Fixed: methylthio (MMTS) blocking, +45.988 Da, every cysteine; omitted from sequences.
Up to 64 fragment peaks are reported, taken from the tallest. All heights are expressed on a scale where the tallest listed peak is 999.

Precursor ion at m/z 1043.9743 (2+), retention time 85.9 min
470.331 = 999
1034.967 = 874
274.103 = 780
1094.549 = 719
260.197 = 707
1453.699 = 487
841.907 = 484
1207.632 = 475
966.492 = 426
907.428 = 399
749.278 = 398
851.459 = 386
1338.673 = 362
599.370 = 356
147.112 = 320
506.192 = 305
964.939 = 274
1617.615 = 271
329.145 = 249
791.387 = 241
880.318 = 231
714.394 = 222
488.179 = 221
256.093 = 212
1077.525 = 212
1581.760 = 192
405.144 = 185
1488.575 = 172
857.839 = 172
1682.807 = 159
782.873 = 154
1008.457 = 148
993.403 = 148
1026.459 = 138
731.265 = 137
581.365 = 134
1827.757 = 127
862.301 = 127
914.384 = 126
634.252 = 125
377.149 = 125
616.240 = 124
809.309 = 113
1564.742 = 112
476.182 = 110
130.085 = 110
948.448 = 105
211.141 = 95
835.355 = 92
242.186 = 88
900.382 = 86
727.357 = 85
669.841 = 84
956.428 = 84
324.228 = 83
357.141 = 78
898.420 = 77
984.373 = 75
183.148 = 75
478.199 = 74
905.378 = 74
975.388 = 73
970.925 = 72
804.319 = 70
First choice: ASDMTQDMIQDHDEPILK (prob. 99%)
Molecular formula: C86H139N23O33S2
Theoretical neutral mass: 2085.9347 Da
Explained intensity: 89%
Backbone bonds with an ion: 16 of 17
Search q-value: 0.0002
Species: Heligmosomoides polygyrus
Order not shown by the fragments: H12-D13
Marked peaks: 147.112 y1, 260.197 y2, 470.331 y4, 851.459 y7, 966.492 y8, 1094.549 y9, 1207.632 y10, 1338.673 y11, 669.841 y11++, 1453.699 y12, 727.357 y12++, 1581.760 y13, 791.387 y13++, 1682.807 y14, 841.907 y14++, 907.428 y15++, 964.939 y16++, 1008.457 y17++, 274.103 b3, 405.144 b4, 506.192 b5, 634.252 b6, 749.278 b7, 880.318 b8, 993.403 b9, 1488.575 b13, 1617.615 b14, 809.309 b14++, 857.839 b15++, 1827.757 b16, 914.384 b16++, 970.925 b17++, 130.085 y1-NH3, 242.186 y2-H2O, 581.365 y5-H2O, 1077.525 y9-NH3, 1564.742 y13-NH3, 782.873 y13-NH3++, 898.420 y15-H2O++, 956.428 y16-NH3++, 256.093 b3-H2O, 488.179 b5-H2O, 616.240 b6-H2O, 731.265 b7-H2O, 862.301 b8-H2O, 975.388 b9-H2O, 905.378 b16-H2O++, 377.149 a4, 478.199 a5, 1034.967 precursor-H2O++, 324.228 internal PIL, 476.182 internal DMTQ

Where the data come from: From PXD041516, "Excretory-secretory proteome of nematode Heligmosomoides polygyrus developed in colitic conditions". The biological material was derived from Heligmosomoides polygyrus bakeri. Recorded for this sample: material: excretory-secretory products; time: L4 stage (6 days post infection). Digested with trypsin. Measured on LTQ Orbitrap Elite.